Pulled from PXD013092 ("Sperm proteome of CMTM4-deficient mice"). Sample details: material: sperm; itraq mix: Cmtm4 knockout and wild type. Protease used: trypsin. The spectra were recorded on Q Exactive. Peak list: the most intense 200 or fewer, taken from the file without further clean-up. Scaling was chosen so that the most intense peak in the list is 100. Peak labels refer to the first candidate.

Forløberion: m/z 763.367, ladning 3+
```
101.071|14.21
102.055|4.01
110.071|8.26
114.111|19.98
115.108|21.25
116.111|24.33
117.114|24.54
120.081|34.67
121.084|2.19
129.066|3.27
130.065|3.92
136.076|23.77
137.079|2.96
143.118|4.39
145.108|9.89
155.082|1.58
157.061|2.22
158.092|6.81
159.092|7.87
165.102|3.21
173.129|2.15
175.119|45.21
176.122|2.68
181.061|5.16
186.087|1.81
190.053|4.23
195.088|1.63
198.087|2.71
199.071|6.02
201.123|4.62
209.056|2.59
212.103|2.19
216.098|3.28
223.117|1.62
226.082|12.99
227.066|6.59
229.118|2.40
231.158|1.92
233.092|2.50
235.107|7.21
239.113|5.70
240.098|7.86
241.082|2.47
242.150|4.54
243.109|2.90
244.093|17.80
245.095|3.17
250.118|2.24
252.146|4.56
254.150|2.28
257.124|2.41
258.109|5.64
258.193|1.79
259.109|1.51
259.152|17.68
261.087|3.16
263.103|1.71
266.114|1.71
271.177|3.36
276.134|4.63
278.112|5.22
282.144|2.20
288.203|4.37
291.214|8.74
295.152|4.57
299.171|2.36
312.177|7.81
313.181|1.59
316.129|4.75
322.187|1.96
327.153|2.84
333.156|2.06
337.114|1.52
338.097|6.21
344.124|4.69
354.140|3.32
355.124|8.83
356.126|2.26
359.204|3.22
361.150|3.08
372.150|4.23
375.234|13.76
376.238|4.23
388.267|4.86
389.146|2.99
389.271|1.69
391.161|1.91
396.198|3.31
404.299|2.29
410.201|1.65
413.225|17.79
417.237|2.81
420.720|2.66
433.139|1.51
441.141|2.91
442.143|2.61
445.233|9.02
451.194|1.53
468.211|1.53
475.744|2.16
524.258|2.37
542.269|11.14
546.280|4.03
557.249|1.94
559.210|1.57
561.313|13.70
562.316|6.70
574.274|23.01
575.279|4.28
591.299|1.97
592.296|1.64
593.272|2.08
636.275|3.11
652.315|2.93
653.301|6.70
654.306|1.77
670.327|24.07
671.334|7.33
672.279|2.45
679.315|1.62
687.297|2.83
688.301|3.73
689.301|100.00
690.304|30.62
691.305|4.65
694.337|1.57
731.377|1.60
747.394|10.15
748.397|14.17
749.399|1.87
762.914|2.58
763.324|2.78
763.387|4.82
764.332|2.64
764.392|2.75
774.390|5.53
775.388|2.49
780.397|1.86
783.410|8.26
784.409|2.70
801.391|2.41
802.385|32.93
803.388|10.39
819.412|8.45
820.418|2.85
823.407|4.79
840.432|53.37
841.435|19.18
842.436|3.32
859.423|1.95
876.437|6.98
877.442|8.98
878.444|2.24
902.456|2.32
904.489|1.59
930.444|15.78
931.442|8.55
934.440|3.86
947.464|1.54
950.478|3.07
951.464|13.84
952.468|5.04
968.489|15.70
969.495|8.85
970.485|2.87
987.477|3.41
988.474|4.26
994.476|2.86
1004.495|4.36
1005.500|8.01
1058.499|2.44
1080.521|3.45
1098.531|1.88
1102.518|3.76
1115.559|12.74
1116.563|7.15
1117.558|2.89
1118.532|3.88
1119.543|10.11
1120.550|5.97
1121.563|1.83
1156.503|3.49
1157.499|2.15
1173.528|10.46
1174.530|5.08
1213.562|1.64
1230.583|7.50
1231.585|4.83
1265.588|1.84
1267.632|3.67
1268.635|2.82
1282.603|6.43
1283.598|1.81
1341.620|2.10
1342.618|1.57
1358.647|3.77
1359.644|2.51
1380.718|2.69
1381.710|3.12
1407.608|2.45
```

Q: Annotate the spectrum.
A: b4 at 689.301; y7 at 840.432; y1 at 175.119; immonium F at 120.081; b5 at 802.385; b4 isotope at 690.304; reporter at 117.114; reporter at 116.111; y5 at 670.327; b3 at 574.274; reporter at 115.108; reporter at 114.111; y7 isotope at 841.435; internal QD at 244.093; y3 at 413.225; b1 at 259.152; b6 at 930.444; y8 at 968.489; immonium Q at 101.071; y8-17 at 951.464; y9 at 1115.559; y4 at 542.269; b8 at 1173.528; b5 isotope at 803.388; tag ion at 145.108; b2 at 445.233; y8 isotope at 969.495; b6 isotope at 931.442; immonium H at 110.071; y6 at 783.410; immonium W at 159.092; internal QE-18 at 240.098; y2 at 312.177; y10 at 1230.583; y5 isotope at 671.334; internal DF-28 at 235.107; y9 isotope at 1116.563; y1-17 at 158.092; y5-17 at 653.301; internal TH at 239.113; internal QE at 258.109; a5 at 774.390; b8 isotope at 1174.530; y8-17 isotope at 952.468; y10 isotope at 1231.585; y7-17 at 823.407; internal WE at 316.129; b4 2nd isotope at 691.305; internal FQ at 276.134; internal DL-28 at 201.123; y2-17 at 295.152; internal LQ at 242.150; b3 isotope at 575.279; internal QQD at 372.150; a3 at 546.280; immonium E at 102.055; y11 at 1358.647; b8-17 at 1156.503; y7 2nd isotope at 842.436; y3-17 at 396.198; internal QD-28 at 216.098; internal QD isotope at 245.095; y8-18 at 950.478; y5-18 at 652.315; y9 2nd isotope at 1117.558; y5-17(2+) at 327.153; a2 at 417.237; y6 isotope at 784.409; y1 isotope at 176.122; y7(2+) at 420.720; y11 isotope at 1359.644; a5 isotope at 775.388; b4-17 at 672.279; b7 at 1058.499; internal QQ at 257.124; internal DL at 229.118; y4-18 at 524.258; internal QGI at 299.171; immonium F isotope at 121.084; y8-18(2+) at 475.744; b8-17 isotope at 1157.499; y11-17 at 1341.620; internal FQG at 333.156; b3-17 at 557.249; a1 at 231.158; internal QDF at 391.161; y9-17 at 1098.531; internal QG at 186.087; y5-17 isotope at 654.306; internal DF at 263.103; y10-17 at 1213.562; y2 isotope at 313.181; y11-17 isotope at 1342.618

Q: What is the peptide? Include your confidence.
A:
  [iTRAQ4plex]-NWEDLQQDFQGIQETHR | 99%

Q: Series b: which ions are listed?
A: b1, b2, b3, b4, b5, b6, b7 and b8.

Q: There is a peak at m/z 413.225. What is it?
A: Assignment for m/z 413.225: y3, i.e. the last 3 residues (THR), charge 1+.